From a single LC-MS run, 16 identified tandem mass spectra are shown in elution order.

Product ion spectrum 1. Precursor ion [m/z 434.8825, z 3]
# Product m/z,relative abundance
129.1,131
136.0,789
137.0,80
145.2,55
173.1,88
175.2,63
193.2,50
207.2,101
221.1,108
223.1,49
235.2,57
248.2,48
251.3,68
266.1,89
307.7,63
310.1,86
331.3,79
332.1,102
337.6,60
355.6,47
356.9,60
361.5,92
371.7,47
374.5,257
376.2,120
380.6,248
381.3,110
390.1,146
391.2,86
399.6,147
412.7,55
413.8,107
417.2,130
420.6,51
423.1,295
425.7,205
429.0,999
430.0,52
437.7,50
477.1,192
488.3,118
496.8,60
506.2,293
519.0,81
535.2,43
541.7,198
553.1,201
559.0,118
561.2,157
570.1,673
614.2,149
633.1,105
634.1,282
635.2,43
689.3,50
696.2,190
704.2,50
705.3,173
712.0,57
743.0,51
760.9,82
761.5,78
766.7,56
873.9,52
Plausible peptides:
#1 YGAHIFHTSNR | 99%
PTMs: none
Mass error: -0.6 ppm
Precursor neutral mass: 1301.626 Da
Stretches of unproven order: I5-F6, N10-R11
Marked peaks: 136.0 imm Y; 145.2 y2^2; 221.1 b2; 307.7 y5^2; 310.1 b8^3; 361.5 y9^3; 376.2 y3; 413.8 b7^2; 437.7 y7^2; 477.1 y4; 506.2 y8^2; 541.7 y9^2; 561.2 y10-H2O^2; 570.1 y10^2; 614.2 y5; 689.3 b6

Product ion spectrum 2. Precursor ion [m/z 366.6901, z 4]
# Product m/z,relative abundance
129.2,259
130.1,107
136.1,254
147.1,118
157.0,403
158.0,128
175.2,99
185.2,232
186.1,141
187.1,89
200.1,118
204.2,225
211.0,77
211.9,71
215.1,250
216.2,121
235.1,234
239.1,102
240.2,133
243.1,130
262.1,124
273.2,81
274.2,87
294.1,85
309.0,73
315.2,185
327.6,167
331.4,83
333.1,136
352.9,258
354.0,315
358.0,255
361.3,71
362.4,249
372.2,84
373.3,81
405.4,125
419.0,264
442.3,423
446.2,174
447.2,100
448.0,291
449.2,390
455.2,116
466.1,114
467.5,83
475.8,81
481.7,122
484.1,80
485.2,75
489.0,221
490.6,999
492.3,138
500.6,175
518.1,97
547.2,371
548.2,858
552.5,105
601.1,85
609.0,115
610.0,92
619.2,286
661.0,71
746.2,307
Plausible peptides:
#1 QQNIPHHYLEGK | 99%
PTMs: none
Mass error: -0.3 ppm
Precursor neutral mass: 1462.731 Da
Stretches of unproven order: Q1-N3, H7-Y8
Marked peaks: 136.1 imm Y; 147.1 y1; 204.2 y2; 333.1 y3; 354.0 b3-NH3; 362.4 precursor-H2O^4; 442.3 y7^2; 446.2 y4; 466.1 b4-H2O; 484.1 b4; 490.6 y8^2; 547.2 y9^2; 746.2 y6

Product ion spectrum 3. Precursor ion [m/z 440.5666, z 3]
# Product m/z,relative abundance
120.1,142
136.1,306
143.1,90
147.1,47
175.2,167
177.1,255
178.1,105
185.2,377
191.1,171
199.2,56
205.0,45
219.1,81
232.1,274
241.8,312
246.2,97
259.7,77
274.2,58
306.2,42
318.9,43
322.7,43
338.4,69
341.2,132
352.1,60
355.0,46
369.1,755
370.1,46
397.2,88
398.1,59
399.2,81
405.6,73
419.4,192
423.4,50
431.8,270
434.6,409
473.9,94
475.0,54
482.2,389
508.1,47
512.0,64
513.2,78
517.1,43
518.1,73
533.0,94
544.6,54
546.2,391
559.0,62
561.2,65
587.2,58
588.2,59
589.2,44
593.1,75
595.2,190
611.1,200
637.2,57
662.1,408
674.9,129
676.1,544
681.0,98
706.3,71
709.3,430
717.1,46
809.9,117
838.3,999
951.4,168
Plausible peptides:
#1 IREFYEIHGR | 99%
PTMs: none
Mass error: -0.2 ppm
Precursor neutral mass: 1318.678 Da
Stretches of unproven order: I1-E3
Marked peaks: 120.1 imm F; 136.1 imm Y; 175.2 y1; 185.2 y3^2; 232.1 y2; 241.8 y4^2; 306.2 y5^2; 355.0 b5^2; 369.1 y3; 370.1 y3+i; 399.2 b3; 434.6 precursor-H2O^3; 482.2 y4; 546.2 b4; 595.2 y9-NH3^2 or y9-H2O^2; 709.3 b5; 838.3 b6; 951.4 b7

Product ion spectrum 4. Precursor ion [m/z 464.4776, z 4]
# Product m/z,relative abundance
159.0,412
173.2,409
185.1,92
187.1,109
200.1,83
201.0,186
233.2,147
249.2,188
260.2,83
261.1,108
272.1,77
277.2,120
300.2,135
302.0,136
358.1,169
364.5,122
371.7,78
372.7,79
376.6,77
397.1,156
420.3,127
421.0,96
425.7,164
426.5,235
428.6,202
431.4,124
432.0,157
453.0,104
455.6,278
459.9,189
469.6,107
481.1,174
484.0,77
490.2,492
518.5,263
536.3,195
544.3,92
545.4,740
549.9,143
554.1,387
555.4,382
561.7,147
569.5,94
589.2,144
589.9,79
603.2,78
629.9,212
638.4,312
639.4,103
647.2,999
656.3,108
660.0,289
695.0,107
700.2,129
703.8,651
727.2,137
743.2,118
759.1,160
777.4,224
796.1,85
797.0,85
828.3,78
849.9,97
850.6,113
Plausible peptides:
#1 TAEFLWQEGHTAHATR | 99%
PTMs: none
Mass error: +0.2 ppm
Precursor neutral mass: 1853.881 Da
Stretches of unproven order: T1-A2, G9-H10, H13-R16
Marked peaks: 159.0 imm W; 173.2 b2; 302.0 b3; 425.7 y8^2; 484.0 y4; 490.2 y9^2; 544.3 b5-H2O; 554.1 y10^2; 555.4 y5; 638.4 y11-H2O^2 or y6-H2O; 647.2 y11^2; 656.3 y6; 703.8 y12^2; 777.4 y13^2; 850.6 y8

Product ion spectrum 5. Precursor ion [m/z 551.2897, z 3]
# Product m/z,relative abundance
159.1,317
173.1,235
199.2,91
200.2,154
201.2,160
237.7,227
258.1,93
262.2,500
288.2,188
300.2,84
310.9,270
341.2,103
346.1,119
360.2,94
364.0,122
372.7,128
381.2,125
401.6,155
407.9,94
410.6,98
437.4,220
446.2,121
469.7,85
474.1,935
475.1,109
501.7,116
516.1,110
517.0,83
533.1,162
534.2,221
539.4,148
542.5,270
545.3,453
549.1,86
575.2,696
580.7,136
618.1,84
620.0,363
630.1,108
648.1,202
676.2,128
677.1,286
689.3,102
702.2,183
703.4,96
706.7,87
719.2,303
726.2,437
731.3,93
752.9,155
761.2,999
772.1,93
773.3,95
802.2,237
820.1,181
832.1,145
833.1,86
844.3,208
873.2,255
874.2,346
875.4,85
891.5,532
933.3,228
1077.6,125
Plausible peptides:
#1 LLHGQVATAWTPDSR | 99%
PTMs: none
Mass error: -0.3 ppm
Precursor neutral mass: 1650.847 Da
Stretches of unproven order: L1-H3, G4-Q5, P12-D13, S14-R15
Marked peaks: 159.1 imm W; 237.7 y4^2; 262.2 y2; 288.2 y5^2; 346.1 b3-H2O; 364.0 b3; 381.2 y6^2; 410.6 b8^2; 437.4 b9-H2O^2; 446.2 b9^2; 474.1 y4; 475.1 y4+i; 539.4 b10^2; 545.3 precursor-H2O^3; 549.1 b5; 575.2 y5; 648.1 b6; 719.2 b7; 761.2 y6; 832.1 y7; 833.1 y7+i; 891.5 b9; 933.3 y8; 1077.6 b10

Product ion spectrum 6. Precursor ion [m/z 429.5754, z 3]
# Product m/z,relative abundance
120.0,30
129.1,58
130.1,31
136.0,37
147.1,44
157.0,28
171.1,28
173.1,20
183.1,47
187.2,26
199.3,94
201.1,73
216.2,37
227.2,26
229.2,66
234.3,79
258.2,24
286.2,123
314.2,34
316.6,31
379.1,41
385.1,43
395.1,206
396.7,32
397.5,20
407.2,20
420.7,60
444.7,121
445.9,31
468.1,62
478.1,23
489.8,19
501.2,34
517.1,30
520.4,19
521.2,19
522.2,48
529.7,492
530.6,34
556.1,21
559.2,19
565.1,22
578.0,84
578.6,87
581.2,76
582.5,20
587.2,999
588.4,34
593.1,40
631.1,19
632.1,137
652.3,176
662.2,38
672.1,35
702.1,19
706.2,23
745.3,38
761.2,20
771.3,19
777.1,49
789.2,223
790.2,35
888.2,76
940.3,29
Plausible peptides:
#1 IDGLVHAIAYSK | 99%
PTMs: none
Mass error: +1.0 ppm
Precursor neutral mass: 1285.704 Da
Stretches of unproven order: Y10-S11
Marked peaks: 129.1 y1-H2O; 136.0 imm Y; 147.1 y1; 199.3 y3^2; 201.1 a2; 229.2 b2; 286.2 b3; 379.1 y3-H2O; 395.1 y7^2; 444.7 y8^2; 468.1 y4; 501.2 y9^2; 529.7 y10^2; 578.6 y11-H2O^2 or y11-NH3^2; 581.2 y5; 587.2 y11^2; 652.3 y6; 789.2 y7; 790.2 y7+i

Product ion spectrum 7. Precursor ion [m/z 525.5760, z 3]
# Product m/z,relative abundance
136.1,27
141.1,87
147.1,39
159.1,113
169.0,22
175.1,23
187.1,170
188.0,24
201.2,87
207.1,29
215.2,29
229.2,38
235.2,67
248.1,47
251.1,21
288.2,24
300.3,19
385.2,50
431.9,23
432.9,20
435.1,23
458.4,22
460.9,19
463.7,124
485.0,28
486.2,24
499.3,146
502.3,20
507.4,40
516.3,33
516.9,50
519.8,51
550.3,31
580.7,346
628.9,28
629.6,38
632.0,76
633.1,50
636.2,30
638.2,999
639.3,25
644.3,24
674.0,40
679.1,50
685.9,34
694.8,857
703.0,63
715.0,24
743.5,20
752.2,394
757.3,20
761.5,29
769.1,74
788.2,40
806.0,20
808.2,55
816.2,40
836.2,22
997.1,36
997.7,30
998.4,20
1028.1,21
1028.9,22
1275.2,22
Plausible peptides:
#1 ADIDYC[+125.0477]HAEALTK | 99%
PTMs: N-ethylmaleimide on C6
Mass error: -1.3 ppm
Precursor neutral mass: 1573.706 Da
Stretches of unproven order: H7-L11
Marked peaks: 136.1 imm Y; 147.1 y1; 159.1 a2; 169.0 b2-H2O; 187.1 b2; 248.1 y2; 385.2 y7^2; 499.3 y8^2; 580.7 y9^2; 638.2 y10^2; 694.8 y11^2; 752.2 y12^2

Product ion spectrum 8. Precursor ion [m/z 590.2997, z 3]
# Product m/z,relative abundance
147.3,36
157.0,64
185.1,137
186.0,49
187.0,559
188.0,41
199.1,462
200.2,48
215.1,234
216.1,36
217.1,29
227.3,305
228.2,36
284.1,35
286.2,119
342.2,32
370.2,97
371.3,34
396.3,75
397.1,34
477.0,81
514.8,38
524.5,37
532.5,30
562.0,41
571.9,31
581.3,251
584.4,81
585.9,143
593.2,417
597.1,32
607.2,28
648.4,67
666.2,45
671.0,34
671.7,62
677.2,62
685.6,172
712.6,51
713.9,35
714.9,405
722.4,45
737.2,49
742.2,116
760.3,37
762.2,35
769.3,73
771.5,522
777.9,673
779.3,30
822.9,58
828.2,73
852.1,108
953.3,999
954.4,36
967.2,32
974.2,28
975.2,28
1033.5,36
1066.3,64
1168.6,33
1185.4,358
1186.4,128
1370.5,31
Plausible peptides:
#1 TIAIGQPNDFDAEIHK | 99%
PTMs: none
Mass error: -1.1 ppm
Precursor neutral mass: 1767.877 Da
Stretches of unproven order: T1-I2, G5-Q6, P7-E13
Marked peaks: 147.3 y1; 187.0 a2; 199.1 y3^2; 215.1 b2; 284.1 y2; 286.2 b3; 593.2 y10^2; 685.6 y12^2; 742.2 y13^2; 777.9 y14^2; 1185.4 y10; 1186.4 y10+i; 1370.5 y12

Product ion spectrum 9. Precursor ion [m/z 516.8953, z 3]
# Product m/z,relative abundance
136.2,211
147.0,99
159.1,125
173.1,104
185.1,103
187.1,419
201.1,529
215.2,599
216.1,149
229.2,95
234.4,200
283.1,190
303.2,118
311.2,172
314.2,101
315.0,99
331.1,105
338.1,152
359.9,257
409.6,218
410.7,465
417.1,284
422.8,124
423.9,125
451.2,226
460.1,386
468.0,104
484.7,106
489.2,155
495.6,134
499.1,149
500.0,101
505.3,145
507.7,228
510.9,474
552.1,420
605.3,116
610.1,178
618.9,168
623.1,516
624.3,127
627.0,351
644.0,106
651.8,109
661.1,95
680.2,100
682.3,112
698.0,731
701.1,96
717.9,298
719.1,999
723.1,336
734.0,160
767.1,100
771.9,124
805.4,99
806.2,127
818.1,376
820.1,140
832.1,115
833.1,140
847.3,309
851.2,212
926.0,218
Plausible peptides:
#1 HGFC[+125.0477]GAC[+125.0477]ATIYR | 99%
PTMs: N-ethylmaleimide on C4 and N-ethylmaleimide on C7
Mass error: -0.6 ppm
Precursor neutral mass: 1547.664 Da
Stretches of unproven order: H1-G5, T9-I10, Y11-R12
Marked peaks: 338.1 y2; 499.1 b8^2; 510.9 precursor-H2O^3; 552.1 y4; 623.1 y5; 624.3 y5+i; 627.0 b5; 698.0 b6; 851.2 y6; 926.0 b7

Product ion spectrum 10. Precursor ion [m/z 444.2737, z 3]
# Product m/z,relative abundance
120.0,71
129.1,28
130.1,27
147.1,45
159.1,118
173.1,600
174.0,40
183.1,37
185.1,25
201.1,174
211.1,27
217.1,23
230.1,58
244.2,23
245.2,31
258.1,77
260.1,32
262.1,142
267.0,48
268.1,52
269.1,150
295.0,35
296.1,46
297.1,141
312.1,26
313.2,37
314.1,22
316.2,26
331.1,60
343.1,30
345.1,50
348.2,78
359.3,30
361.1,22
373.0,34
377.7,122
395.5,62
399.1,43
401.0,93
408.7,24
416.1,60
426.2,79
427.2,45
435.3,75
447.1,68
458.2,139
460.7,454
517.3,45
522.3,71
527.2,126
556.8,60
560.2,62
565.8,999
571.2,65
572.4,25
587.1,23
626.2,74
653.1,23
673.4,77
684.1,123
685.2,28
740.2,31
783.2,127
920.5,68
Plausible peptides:
#1 TVPLHVILPVDK | 99%
PTMs: none
Mass error: -2.1 ppm
Precursor neutral mass: 1329.799 Da
Stretches of unproven order: T1-V2
Marked peaks: 147.1 y1; 173.1 a2; 201.1 b2; 262.1 y2; 361.1 y3; 377.7 y10^3; 458.2 y4; 460.7 y8^2; 517.3 y9^2; 565.8 y10^2; 571.2 y5; 572.4 y5+i; 684.1 y6; 685.2 y6+i; 783.2 y7; 920.5 y8

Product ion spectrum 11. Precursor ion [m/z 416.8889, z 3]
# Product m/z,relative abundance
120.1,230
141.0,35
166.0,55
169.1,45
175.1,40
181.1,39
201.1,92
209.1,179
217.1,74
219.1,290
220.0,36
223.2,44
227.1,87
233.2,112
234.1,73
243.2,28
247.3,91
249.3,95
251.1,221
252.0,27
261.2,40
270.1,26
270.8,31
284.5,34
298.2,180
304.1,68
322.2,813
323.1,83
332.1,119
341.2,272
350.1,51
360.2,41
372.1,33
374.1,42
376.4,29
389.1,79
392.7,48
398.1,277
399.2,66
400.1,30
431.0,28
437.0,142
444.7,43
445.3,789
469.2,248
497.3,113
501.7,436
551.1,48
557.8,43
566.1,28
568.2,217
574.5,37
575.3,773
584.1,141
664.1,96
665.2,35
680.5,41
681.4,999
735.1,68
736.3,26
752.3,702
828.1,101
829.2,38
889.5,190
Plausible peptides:
#1 VFIHAPFDFR | 99%
PTMs: none
Mass error: -0.2 ppm
Precursor neutral mass: 1247.645 Da
Stretches of unproven order: F7-D8
Marked peaks: 120.1 imm F; 175.1 y1; 219.1 a2 or y3^2; 247.3 b2; 249.3 b4^2; 322.2 y2; 332.1 a3 or y5-H2O^2; 341.2 y5^2; 360.2 b3; 437.0 y3 or y7-NH3^2; 445.3 y7^2; 469.2 a4; 497.3 b4; 501.7 y8^2; 568.2 b5; 575.3 y9^2; 584.1 y4; 681.4 y5; 752.3 y6; 889.5 y7

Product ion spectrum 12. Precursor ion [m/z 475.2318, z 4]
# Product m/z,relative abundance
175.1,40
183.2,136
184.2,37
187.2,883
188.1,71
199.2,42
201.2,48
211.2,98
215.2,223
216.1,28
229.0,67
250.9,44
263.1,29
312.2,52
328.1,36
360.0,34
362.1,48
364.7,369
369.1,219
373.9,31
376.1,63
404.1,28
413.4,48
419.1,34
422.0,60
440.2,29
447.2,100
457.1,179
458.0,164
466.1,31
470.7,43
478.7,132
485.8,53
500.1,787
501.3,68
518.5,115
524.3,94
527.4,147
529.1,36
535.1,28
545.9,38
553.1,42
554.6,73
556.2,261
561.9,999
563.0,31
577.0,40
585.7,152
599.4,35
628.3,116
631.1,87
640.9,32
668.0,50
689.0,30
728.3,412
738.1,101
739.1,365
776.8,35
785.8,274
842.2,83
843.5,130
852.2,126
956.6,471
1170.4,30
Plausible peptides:
#1 TIIDSLHEFNPMMGHR | 99%
PTMs: none
Mass error: +0.3 ppm
Precursor neutral mass: 1896.898 Da
Stretches of unproven order: T1-I2, D4-S5, H7-N10
Marked peaks: 175.1 y1; 187.2 a2; 215.2 b2; 312.2 y2; 328.1 b3; 364.7 y6^2; 369.1 y3; 457.1 y11^3; 500.1 y4; 501.3 y4+i; 524.3 y13^3; 556.2 y14-H2O^3 or y14-NH3^3; 561.9 y14^3; 585.7 b10^2; 628.3 y10^2; 631.1 y5; 728.3 y6; 785.8 y13^2; 842.2 y7 or y14^2; 1170.4 b10

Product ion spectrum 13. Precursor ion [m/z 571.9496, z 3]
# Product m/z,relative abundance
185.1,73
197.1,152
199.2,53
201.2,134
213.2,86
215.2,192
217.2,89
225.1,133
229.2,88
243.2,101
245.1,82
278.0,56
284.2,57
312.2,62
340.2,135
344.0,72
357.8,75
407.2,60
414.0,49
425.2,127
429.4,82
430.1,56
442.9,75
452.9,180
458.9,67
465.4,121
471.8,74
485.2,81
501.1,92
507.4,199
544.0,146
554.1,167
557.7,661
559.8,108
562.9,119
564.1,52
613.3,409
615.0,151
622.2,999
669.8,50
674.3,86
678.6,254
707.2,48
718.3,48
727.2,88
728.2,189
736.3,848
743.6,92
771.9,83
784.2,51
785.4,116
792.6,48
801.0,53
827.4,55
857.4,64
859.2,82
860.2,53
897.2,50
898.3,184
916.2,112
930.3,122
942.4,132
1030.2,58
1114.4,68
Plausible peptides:
#1 ELDLETADVIAHEMK | 99%
PTMs: none
Mass error: -1.2 ppm
Precursor neutral mass: 1712.827 Da
Stretches of unproven order: H12-E13, M14-K15
Marked peaks: 278.0 y2; 357.8 b3; 414.0 y7^2; 452.9 y12^3 or b4-H2O; 471.8 y8^2; 507.4 y9^2; 544.0 y4; 557.7 y10^2; 613.3 y11-H2O^2; 615.0 y5; 622.2 y11^2; 669.8 y12-H2O^2; 678.6 y12^2; 727.2 y13-H2O^2; 728.2 y6; 736.3 y13^2; 792.6 y14^2; 827.4 y7; 942.4 y8; 1114.4 y10

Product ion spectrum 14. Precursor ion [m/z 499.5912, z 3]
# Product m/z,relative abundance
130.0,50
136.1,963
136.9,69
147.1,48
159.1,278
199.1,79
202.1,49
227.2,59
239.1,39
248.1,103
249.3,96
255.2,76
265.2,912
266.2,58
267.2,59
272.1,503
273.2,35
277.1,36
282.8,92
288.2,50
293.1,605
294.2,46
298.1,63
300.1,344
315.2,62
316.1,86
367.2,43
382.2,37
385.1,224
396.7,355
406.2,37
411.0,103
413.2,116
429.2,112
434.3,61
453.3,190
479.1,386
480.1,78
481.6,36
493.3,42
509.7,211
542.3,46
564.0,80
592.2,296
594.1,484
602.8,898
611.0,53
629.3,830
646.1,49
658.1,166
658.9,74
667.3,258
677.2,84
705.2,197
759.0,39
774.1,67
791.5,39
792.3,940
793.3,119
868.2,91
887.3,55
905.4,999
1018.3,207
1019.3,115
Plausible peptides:
#1 YEWLLYMIHTK | 99%
PTMs: none
Mass error: -1.1 ppm
Precursor neutral mass: 1495.752 Da
Stretches of unproven order: M7-I8
Marked peaks: 130.0 y1-NH3; 136.1 imm Y; 147.1 y1; 159.1 imm W; 248.1 y2; 265.2 a2 or y6^3; 293.1 b2; 315.2 y5^2; 367.2 y3-H2O; 385.1 y3; 396.7 y6^2; 453.3 y7^2; 479.1 b3; 509.7 y8^2; 592.2 b4; 602.8 y9^2; 629.3 y5; 667.3 y10^2; 705.2 b5; 792.3 y6; 793.3 y6+i; 868.2 b6; 905.4 y7; 1018.3 y8; 1019.3 y8+i

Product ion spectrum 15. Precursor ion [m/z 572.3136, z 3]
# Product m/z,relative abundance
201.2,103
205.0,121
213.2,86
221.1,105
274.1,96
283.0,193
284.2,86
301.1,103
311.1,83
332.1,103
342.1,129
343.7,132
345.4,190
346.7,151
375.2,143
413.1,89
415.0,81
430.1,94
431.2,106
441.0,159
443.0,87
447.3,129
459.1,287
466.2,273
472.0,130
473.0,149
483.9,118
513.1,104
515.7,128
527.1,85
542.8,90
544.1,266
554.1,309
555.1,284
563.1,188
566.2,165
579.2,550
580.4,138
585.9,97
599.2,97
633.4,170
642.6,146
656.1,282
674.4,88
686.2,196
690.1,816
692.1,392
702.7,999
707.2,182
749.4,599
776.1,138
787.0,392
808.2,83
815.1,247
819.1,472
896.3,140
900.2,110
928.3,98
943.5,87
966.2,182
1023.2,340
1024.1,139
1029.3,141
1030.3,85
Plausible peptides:
#1 RIPVILGFEGWDAGGK | 99%
PTMs: none
Mass error: -0.7 ppm
Precursor neutral mass: 1713.919 Da
Stretches of unproven order: R1-V4, G10-D12, A13-K16
Marked peaks: 332.1 y4; 346.7 b6^2; 375.2 b7^2; 430.1 y5-NH3; 466.2 b4; 483.9 y9^2; 513.1 b9^2; 566.2 precursor-H2O^3; 579.2 b5; 580.4 b5+i; 690.1 y7; 692.1 b12^2; 749.4 b7; 819.1 y8; 896.3 b8; 966.2 y9; 1023.2 y10; 1024.1 y10+i

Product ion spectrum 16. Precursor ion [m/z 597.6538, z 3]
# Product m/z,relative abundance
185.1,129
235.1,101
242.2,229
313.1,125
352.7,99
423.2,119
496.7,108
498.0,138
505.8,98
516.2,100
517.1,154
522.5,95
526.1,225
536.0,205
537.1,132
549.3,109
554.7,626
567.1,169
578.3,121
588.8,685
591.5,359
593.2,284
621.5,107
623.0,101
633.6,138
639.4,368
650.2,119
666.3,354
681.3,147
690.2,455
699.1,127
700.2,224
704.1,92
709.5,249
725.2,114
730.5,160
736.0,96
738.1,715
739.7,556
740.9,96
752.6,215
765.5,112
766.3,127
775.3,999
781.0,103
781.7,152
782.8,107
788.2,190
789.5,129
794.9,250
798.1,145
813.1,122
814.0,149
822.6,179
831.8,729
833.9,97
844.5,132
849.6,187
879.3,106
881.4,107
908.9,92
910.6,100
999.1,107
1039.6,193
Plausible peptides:
#1 GALAVHTMEELLEHLK | 99%
PTMs: none
Mass error: -0.0 ppm
Precursor neutral mass: 1789.940 Da
Stretches of unproven order: G1-A2, E13-K16
Marked peaks: 242.2 b3; 313.1 b4; 505.8 y8^2; 549.3 b6; 633.6 b12^2; 639.4 y5; 650.2 b7; 690.2 y11^2; 739.7 y12^2; 752.6 y6; 775.3 y13^2; 831.8 y14^2; 881.4 y7; 910.6 b9; 1039.6 b10

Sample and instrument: The sample was digested using trypsin. MS instrument: Orbitrap Fusion Lumos | fragmentation: HCD. Fragment masses are of low resolution, good to about 0.5 m/z.